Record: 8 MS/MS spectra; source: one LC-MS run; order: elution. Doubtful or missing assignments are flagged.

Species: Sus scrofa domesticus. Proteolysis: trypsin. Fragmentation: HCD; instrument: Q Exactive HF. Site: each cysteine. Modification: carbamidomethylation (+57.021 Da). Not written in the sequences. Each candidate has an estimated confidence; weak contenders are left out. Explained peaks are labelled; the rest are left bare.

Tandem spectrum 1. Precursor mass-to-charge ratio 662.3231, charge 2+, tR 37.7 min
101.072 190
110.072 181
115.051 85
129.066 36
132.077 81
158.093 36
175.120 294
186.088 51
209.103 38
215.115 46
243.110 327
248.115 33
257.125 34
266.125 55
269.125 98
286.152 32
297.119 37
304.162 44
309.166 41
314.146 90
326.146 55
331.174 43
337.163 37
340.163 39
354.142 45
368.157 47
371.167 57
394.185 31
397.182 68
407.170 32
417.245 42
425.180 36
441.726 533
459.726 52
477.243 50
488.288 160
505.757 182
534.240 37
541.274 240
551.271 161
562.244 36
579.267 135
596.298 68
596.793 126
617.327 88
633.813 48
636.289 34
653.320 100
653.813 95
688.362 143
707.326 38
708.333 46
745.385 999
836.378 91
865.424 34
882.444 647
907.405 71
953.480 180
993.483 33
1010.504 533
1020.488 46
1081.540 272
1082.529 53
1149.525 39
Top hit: no confident match

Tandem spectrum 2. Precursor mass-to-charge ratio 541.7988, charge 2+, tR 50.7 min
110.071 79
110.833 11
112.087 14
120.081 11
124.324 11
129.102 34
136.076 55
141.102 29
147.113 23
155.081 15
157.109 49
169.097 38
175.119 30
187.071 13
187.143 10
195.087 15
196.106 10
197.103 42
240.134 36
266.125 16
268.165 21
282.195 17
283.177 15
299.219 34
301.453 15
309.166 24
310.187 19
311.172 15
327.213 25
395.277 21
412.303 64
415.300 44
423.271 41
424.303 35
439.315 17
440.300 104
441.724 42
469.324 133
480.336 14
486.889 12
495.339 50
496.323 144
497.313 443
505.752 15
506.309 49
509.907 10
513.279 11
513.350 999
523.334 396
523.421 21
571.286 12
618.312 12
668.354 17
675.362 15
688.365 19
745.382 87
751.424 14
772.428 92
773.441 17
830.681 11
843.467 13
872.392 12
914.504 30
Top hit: none found

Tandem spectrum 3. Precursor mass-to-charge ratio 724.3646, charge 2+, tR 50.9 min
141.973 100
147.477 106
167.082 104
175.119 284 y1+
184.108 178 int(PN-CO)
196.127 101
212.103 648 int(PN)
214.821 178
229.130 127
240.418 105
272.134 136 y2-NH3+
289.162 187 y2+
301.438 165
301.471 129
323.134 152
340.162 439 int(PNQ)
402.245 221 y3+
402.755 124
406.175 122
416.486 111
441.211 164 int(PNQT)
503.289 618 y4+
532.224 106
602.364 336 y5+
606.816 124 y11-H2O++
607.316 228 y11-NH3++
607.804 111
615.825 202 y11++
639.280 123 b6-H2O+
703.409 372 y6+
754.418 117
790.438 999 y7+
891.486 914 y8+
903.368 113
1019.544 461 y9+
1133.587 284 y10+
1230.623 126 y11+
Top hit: ESPNQTSTVTLNR picked at isotope +1 - fairly confident
Matched intensity: 77%; Bonds covered: 11 of 12; Order not shown by the fragments: E1-S2

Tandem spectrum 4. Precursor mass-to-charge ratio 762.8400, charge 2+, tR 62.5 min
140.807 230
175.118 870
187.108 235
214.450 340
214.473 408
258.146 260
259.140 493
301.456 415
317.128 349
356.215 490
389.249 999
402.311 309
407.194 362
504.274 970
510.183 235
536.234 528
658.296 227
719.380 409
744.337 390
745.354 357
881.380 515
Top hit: not identified

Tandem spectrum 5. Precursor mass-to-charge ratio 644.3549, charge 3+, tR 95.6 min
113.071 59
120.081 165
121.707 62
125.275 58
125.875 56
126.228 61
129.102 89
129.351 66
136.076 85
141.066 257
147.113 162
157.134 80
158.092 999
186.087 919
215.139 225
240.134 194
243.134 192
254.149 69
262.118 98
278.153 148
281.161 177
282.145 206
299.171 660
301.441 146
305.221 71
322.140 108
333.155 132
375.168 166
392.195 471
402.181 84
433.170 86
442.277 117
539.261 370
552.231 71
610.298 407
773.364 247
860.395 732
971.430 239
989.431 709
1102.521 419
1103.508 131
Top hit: no peptide assigned
Several fragments fit a peptide of similar m/z: NALESYAFNMK, charge 2, m/z 644.30; its peaks: y1+ 147.113, b2+ 186.087, y2+ 278.153, b3+ 299.171, y3+ 392.195, y4+ 539.261, y5+ 610.298, y6+ 773.364, y7+ 860.395, y9+ 1102.521

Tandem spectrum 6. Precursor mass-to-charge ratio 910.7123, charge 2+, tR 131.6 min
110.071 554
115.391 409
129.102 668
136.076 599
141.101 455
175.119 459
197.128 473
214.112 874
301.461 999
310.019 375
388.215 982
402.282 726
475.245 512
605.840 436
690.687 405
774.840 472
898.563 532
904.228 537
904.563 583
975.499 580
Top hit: no reliable match

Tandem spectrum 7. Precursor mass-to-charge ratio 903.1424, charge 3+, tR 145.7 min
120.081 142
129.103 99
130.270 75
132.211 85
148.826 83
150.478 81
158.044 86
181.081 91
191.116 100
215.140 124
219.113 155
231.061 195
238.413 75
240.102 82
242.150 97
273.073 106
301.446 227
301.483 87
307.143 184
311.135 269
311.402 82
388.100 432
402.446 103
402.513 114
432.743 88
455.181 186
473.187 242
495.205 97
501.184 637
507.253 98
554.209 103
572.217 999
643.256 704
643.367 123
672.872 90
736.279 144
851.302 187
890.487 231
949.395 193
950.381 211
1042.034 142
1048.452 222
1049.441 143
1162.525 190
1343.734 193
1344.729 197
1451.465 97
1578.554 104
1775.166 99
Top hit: no reliable match

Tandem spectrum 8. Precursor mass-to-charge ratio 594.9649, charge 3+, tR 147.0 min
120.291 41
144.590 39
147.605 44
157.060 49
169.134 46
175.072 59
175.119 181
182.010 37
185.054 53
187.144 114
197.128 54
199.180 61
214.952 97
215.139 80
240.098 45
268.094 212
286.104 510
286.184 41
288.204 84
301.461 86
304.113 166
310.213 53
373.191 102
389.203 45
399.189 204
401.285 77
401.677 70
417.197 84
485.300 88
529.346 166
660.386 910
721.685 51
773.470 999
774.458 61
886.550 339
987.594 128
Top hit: unidentified